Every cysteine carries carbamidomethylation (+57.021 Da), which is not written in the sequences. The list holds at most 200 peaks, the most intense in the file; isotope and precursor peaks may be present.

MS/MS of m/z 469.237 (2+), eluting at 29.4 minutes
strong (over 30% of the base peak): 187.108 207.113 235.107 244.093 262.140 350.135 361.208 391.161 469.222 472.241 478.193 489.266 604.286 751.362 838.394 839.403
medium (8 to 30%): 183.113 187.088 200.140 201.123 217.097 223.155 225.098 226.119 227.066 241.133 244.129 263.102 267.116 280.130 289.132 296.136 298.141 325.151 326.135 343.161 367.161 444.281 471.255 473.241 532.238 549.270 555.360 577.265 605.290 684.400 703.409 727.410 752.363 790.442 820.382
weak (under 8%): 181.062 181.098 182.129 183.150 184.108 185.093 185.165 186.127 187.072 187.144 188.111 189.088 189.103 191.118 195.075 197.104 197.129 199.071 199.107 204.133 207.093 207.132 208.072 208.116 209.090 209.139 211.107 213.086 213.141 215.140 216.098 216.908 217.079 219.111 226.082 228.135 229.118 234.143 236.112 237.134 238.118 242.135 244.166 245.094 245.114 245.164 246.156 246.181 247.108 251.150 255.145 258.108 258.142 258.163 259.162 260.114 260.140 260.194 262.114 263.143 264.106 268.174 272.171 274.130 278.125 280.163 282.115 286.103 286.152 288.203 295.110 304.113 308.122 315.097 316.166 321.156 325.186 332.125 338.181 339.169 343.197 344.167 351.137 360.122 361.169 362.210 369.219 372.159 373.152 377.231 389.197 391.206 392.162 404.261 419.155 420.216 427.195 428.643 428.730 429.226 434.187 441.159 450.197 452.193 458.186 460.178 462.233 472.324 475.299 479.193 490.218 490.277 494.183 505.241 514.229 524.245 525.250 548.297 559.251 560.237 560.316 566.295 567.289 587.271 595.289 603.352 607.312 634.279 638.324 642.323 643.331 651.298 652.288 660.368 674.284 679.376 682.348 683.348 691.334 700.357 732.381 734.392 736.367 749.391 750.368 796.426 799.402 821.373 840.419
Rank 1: VSFDQVDK [almost certain, 99%]
Formula: C41H64N10O15; Calculated monoisotopic mass: 936.4553 Da; Order taken from the database: F3-D4, D7-K8
Peak identities:
262.14,y2
361.21,y3
489.27,y4
751.36,y6
838.39,y7
187.11,b2
577.27,b5
244.13,y2-H2O
245.11,y2-NH3
343.20,y3-H2O
471.26,y4-H2O
472.24,y4-NH3
587.27,y5-NH3
820.38,y7-H2O
821.37,y7-NH3
316.17,b3-H2O
559.25,b5-H2O
560.24,b5-NH3
549.27,a5
332.13,internal-SFD-H2O
343.16,internal-DQV
350.14,internal-SFD
391.16,internal-FDQ
458.19,internal-DQVD
478.19,internal-SFDQ
188.11,b2 M+1
263.14,y2 M+1
344.17,internal-DQV M+1
351.14,internal-SFD M+1
362.21,y3 M+1
392.16,internal-FDQ M+1
473.24,y4-NH3 M+1
479.19,internal-SFDQ M+1
752.36,y6 M+1
839.40,y7 M+1

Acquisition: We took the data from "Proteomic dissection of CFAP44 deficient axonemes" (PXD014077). The material is from Leishmania mexicana MHOM/GT/2001/U1103. Conditions of this sample: strain: MHOM/GT/2001/U1103 Cas9 T7; material: flagellar skeletons (axonemes) of promastigotes; genotype: parental (Cas9 T7); extract: detergent- and salt-insoluble flagellar skeleton fraction. For digestion, trypsin was used. Mass spectrometer Q Exactive, fragmentation HCD.